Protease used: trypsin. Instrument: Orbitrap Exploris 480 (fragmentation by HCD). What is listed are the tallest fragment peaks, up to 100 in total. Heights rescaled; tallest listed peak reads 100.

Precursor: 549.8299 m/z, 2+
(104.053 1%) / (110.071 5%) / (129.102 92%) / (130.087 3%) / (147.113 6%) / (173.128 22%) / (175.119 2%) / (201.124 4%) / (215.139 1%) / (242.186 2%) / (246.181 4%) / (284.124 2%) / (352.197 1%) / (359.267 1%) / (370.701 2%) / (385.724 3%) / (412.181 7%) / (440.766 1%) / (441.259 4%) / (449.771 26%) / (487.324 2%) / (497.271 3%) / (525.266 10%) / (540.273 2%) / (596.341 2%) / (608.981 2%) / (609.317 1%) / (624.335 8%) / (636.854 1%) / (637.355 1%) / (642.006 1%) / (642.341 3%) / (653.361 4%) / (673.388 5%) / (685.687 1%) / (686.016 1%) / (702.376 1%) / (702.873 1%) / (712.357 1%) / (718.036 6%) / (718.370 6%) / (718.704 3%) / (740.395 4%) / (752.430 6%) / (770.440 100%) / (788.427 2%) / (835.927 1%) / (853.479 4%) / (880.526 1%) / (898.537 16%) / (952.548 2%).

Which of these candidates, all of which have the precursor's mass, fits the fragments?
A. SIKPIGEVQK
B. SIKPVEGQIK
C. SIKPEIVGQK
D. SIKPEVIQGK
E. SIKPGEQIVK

The peptide is SIKPGEQIVK (E).

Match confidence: high
Peak annotations: {"y1": 147.113, "y2": 246.181, "y3": 359.267, "y4": 487.324, "y6": 673.388, "y7": 770.440, "y7++": 385.724, "y8": 898.537, "y8++": 449.771, "b2": 201.124, "b7": 740.395, "b7++": 370.701, "b8": 853.479, "b9": 952.548, "y1-H2O": 129.102, "y1-NH3": 130.087, "y7-H2O": 752.430, "y8-H2O": 880.526, "y8-H2O++": 440.766, "y8-NH3++": 441.259, "a2": 173.128, "int IK": 242.186, "int PGE": 284.124, "int PGEQ": 412.181, "int PGEQI": 525.266, "int PGEQIV": 624.335}